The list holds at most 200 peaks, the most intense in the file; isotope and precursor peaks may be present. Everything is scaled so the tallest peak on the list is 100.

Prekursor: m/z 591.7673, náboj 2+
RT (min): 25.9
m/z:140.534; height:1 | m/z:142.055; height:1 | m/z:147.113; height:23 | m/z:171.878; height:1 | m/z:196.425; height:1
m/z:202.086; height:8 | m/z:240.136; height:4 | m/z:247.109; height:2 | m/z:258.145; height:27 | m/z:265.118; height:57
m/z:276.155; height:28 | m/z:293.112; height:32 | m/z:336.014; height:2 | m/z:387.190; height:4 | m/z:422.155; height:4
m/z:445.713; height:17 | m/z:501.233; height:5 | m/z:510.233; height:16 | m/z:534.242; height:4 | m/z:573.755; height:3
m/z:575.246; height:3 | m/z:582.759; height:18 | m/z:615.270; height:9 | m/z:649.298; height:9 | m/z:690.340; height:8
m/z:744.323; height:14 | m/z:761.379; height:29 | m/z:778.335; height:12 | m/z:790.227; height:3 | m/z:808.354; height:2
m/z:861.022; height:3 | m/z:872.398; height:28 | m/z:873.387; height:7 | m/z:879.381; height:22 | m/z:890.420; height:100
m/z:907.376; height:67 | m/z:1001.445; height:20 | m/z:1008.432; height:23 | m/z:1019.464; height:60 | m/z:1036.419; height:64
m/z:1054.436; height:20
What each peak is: 147.113 = y1 +K, 276.155 = y2 +E, 534.242 = y4 +EE, 690.340 = y5 +R, 761.379 = y6 +A, 890.420 = y7 +E, 445.713 = y7 2+, 1019.464 = y8 +E, 510.233 = y8 2+, 293.112 = b2 +YE, 422.155 = b3 +E, 649.298 = b5 +AR, 778.335 = b6 +E, 907.376 = b7 +E, 1036.419 = b8 +E, 258.145 = y2-H2O, 387.190 = y3-H2O, 873.387 = y7-NH3, 1001.445 = y8-H2O, 501.233 = y8-H2O 2+, 265.118 = a2, 879.381 = a7, 1008.432 = a8, 582.759 = precursor-H2O 2+
What it could be:
1. YEEAREEEK: high
PTMs: none
Calculated monoisotopic mass: 1181.5200 Da
Error: +0.0 ppm
Matched intensity: 86%
Bonds covered: 8 of 8
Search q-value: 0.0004
Observed mass: 1181.520 Da

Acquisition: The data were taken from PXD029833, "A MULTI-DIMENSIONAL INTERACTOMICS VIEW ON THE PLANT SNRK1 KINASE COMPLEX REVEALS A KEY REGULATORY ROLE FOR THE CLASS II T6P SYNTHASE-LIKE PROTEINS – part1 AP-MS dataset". Biological source: Arabidopsis thaliana. Protease for the digest: trypsin.